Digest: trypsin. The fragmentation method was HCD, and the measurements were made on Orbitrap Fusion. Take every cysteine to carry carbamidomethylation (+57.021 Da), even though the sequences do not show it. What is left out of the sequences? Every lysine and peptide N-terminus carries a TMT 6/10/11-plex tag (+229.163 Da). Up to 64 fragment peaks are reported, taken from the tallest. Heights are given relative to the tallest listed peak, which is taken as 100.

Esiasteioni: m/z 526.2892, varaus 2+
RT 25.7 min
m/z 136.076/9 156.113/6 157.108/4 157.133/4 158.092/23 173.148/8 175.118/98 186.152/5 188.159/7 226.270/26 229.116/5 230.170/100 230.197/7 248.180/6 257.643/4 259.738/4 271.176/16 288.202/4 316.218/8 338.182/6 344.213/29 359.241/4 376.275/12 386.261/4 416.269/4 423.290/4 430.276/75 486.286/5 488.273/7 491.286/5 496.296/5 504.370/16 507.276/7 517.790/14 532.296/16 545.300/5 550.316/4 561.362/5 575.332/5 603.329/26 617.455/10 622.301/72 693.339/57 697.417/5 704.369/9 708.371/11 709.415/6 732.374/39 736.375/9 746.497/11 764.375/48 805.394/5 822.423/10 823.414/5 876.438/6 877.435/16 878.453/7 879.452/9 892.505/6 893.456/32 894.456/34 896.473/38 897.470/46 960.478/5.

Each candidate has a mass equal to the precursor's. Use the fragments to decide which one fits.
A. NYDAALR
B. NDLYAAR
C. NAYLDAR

Selected: A, NYDAALR.

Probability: 99%
Marked peaks: 136.076 -> Y immonium; 157.108 -> y1-H2O; 158.092 -> y1-NH3; 175.118 -> y1; 230.170 -> whole tag; 271.176 -> y2-NH3; 288.202 -> y2; 316.218 -> a1; 344.213 -> b1; 359.241 -> y3; 430.276 -> y4; 507.276 -> b2; 545.300 -> y5; 622.301 -> b3; 693.339 -> b4; 708.371 -> y6; 736.375 -> a5; 764.375 -> b5